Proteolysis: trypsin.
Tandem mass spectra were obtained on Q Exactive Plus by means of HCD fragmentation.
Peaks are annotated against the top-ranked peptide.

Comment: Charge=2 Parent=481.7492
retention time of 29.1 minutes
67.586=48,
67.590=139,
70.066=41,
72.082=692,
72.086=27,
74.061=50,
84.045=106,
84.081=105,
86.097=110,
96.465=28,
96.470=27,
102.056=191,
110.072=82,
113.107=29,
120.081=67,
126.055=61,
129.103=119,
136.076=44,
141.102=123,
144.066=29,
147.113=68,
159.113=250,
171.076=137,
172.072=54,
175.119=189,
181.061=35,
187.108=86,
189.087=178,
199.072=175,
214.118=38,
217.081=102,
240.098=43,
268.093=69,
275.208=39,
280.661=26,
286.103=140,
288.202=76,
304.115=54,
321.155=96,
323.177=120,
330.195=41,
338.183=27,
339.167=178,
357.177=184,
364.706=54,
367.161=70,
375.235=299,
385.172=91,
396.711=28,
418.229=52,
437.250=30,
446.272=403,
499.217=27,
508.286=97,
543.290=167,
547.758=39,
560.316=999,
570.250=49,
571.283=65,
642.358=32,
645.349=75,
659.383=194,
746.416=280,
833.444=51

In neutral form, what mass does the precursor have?
Neutral mass = 2 × (m/z − 1.00728) = 961.484 Da.

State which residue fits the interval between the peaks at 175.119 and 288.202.
A residue mass of 113.084, that of leucine or isoleucine (L/I), matches the observed gap of 113.083.

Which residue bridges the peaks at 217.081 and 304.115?
A difference of 87.034 is observed; it matches serine (S), residue mass 87.032.

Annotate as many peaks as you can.
y1 +R 175.12 | y2 +L 288.20 | y3 +S 375.24 | y4 +A 446.27 | y5 +N 560.32 | y5(2+) 280.66 | y6 +V 659.38 | y6(2+) 330.20 | y7 +S 746.42 | y8 +S 833.44 | b2 +ES 217.08 | b3 +S 304.12 | y5-NH3 543.29 | y6-NH3 642.36 | y7-H2O(2+) 364.71 | b2-H2O 199.07 | b3-H2O 286.10 | b4-H2O 385.17 | b5-H2O 499.22 | b6-H2O 570.25 | a1 102.06 | a2 189.09 | int. SV-CO 159.11 | int. SV 187.11 | int. VN 214.12 | immonium V 72.08 | immonium E-H2O 84.05 | immonium L/I 86.10

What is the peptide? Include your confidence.
ESSVNASLR
Assignment confidence: 99%